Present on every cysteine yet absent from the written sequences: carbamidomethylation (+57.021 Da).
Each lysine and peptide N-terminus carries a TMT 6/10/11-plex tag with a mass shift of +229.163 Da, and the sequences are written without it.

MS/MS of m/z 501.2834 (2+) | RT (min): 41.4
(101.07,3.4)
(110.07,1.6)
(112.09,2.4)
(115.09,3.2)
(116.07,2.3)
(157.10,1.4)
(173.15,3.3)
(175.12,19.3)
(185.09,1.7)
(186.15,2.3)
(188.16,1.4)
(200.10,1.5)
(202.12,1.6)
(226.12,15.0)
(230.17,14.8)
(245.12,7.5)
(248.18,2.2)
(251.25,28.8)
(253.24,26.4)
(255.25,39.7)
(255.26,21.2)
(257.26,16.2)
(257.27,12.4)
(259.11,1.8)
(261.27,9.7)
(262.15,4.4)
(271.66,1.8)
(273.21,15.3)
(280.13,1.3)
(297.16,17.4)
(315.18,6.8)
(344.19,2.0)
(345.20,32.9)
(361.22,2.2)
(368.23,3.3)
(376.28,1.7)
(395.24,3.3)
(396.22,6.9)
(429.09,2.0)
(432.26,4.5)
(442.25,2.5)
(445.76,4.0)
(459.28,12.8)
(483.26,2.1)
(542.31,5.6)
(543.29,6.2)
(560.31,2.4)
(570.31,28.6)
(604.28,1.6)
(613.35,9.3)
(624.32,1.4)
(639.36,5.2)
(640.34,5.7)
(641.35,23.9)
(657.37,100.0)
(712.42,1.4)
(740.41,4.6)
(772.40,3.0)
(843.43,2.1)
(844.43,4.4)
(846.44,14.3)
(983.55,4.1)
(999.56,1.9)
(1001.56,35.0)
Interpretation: DPQAVSR
Estimated confidence: 0.99
Mods: only the fixed ones
Calculated mass: 1000.5504 Da
Backbone bonds with an ion: 6 of 6
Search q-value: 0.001
Protein: 2,4-dienoyl-CoA reductase [(3E)-enoyl-CoA-producing], mitochondrial (A0A3Q2GQQ0)
Observed mass: 1000.552 Da
Residues the ladder does not order: none
Assigned peaks:
* 101.07 = Q immonium
* 112.09 = R-NH3 immonium
* 175.12 = y1
* 200.10 = int QA
* 226.12 = int PQ
* 230.17 = intact tag
* 245.12 = y2-NH3
* 262.15 = y2
* 297.16 = int PQA
* 344.19 = y3-NH3
* 345.20 = b1
* 361.22 = y3
* 396.22 = int PQAV
* 432.26 = y4
* 442.25 = b2
* 483.26 = int PQAVS
* 542.31 = a3
* 543.29 = y5-NH3
* 560.31 = y5
* 570.31 = b3
* 613.35 = a4
* 624.32 = b4-NH3
* 639.36 = y6-H2O
* 640.34 = y6-NH3
* 641.35 = b4
* 657.37 = y6
* 712.42 = a5
* 740.41 = b5
* 1001.56 = precursor

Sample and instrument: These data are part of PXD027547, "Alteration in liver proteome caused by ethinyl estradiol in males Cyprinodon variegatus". organism=Cyprinodon variegatus. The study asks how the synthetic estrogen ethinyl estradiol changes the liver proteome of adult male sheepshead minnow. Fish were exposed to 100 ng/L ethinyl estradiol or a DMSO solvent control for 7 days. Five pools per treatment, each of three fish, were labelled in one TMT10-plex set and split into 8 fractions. Conditions of this sample: run type: fraction series; material: liver; sex: male; TMT mix: 5 ethinyl estradiol 100 ng/L pools and 5 solvent control (DMSO) pools; time: 7 days exposure. Proteolytic enzyme: trypsin. Which instrument? LTQ Orbitrap Elite.